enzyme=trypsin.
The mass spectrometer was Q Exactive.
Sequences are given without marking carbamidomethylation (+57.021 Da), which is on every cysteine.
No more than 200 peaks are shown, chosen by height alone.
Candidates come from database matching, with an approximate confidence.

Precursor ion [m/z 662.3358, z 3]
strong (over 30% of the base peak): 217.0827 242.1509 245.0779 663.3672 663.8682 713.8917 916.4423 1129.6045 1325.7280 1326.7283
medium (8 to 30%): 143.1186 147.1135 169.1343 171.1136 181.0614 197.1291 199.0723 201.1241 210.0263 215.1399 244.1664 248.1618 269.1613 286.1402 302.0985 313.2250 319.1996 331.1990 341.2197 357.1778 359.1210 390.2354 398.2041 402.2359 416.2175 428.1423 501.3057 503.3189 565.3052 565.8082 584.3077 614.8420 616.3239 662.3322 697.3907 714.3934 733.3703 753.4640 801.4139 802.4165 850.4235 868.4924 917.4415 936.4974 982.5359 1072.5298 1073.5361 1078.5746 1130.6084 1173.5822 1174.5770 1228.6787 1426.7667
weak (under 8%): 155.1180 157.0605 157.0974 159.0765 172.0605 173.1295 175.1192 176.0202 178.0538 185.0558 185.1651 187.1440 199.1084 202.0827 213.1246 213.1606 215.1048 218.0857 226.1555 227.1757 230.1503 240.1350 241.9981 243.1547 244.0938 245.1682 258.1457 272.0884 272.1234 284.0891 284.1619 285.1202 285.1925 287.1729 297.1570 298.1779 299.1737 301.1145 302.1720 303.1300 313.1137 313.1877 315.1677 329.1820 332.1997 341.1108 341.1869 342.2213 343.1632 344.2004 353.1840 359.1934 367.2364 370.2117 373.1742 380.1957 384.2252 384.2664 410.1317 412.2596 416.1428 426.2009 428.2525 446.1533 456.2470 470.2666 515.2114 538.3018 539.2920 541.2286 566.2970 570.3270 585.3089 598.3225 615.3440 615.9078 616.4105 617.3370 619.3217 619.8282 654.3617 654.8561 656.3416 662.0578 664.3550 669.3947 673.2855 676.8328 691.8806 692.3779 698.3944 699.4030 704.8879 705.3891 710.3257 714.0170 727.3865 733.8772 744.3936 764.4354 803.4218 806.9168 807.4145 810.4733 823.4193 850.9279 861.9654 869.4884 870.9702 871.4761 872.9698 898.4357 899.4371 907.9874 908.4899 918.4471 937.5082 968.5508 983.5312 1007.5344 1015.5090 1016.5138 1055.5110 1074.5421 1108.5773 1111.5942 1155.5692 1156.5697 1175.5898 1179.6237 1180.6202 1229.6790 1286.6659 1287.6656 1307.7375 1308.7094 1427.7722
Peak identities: y1 at 147.1135, y2 at 248.1618, y3 at 319.1996, y4 at 390.2354, y5 at 503.3189, y6 at 616.4105, y7 at 753.4640, y8 at 868.4924, y9 at 982.5359, y10 at 1129.6045, y10 2+ at 565.3052, y11 at 1228.6787, y11 2+ at 614.8420, y12 at 1325.7280, y13 at 1426.7667, y13 2+ at 713.8917, y17 2+ at 870.9702, b2 at 245.0779, b3 at 302.0985, b4 at 359.1210, b5 at 446.1533, y2-H2O at 230.1503, y3-NH3 at 302.1720, y10-H2O at 1111.5942, y12-NH3 at 1308.7094, y12-H2O 2+ at 654.3617, y13-H2O 2+ at 704.8879, y17-H2O 2+ at 861.9654, b3-H2O at 284.0891, b4-H2O at 341.1108, b5-H2O at 428.1423, b6-H2O at 541.2286, a2 at 217.0827, prec-H2O 3+ at 656.3416, internal PV-CO at 169.1343, internal TP-CO at 171.1136, internal SI-CO at 173.1295, internal IT-CO at 187.1440, internal PV at 197.1291, internal TP at 199.1084, internal SI at 201.1241, internal GGS at 202.0827, internal IT at 215.1399, internal LL at 227.1757, internal GSI-H2O at 240.1350, internal EGG at 244.0938, internal GSI at 258.1457, internal TPV at 298.1779, internal GGSI at 315.1677, internal PVF at 344.2004, internal GSIT at 359.1934, internal PVFNDH at 710.3257, a2 M+1 at 218.0857, y10 2+ M+1 at 565.8082, y11 2+ M+1 at 615.3440, y13-H2O 2+ M+1 at 705.3891, y13 2+ M+1 at 714.3934, y8 M+1 at 869.4884, y17 2+ M+1 at 871.4761, y9 M+1 at 983.5312, y10 M+1 at 1130.6084, y11 M+1 at 1229.6790, y12 M+1 at 1326.7283, y13 M+1 at 1427.7722
Possible identities:
1) DEGGSITPVFNDHLLAATK | 99%
Modified residues: none
Molecular formula: C87H137N23O30
Precursor mass error: -2.3 ppm
Share of listed intensity explained: 41%
Neutral mass: 1983.986 Da